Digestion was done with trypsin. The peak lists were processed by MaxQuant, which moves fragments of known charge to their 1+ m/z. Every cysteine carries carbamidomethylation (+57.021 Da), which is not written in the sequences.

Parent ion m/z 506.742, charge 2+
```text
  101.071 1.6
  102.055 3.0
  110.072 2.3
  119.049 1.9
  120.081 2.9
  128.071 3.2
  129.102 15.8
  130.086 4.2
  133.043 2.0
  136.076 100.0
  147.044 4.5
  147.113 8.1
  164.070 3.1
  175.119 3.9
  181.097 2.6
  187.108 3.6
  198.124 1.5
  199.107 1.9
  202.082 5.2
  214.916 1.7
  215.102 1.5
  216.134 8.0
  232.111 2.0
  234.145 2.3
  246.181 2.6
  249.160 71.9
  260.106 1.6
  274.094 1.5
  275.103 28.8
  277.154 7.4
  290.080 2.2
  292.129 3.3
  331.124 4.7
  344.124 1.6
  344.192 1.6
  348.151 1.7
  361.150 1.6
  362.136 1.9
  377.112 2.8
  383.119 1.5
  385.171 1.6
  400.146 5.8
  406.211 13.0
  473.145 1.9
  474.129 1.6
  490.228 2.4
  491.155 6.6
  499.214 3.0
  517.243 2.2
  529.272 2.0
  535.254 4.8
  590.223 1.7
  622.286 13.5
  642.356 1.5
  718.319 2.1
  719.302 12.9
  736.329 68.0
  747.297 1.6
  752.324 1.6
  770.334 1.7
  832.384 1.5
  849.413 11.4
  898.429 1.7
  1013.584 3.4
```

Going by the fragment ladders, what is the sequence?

Charge 2+ and m/z 506.742 put the neutral mass of the precursor at 1011.469 Da.

y series, C-terminal end first, starting from the mass of water plus a proton (19.018):
y1 147.113: +128.095 = K
y2 246.181: +99.068 = V
y3 406.211: +160.030 = C(+57.02)
y4 535.254: +129.043 = E
y5 622.286: +87.032 = S
y6 736.329: +114.043 = N
y7 849.413: +113.084 = L/I
Whole peptide (MH+) minus the last y ion: 163.06 = Y

Calculated mass 1011.470 Da; matched peptide YINSECVK. The mass differences alone cannot distinguish L from I.

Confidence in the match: 99%
Ion assignments:
102.055 Imm-E
129.102 y1-H2O
130.086 y1-NH3
133.043 Imm-C(cam)
136.076 Imm-Y
147.113 y1
202.082 internal NS
232.111 internal CV-CO
246.181 y2
249.160 a2
260.106 internal CV
277.154 b2
290.080 internal EC
331.124 internal NSE
377.112 internal SEC
406.211 y3
491.155 internal NSEC
517.243 y4-H2O
535.254 y4
622.286 y5
718.319 y6-H2O
719.302 y6-NH3
736.329 y6
832.384 y7-NH3
849.413 y7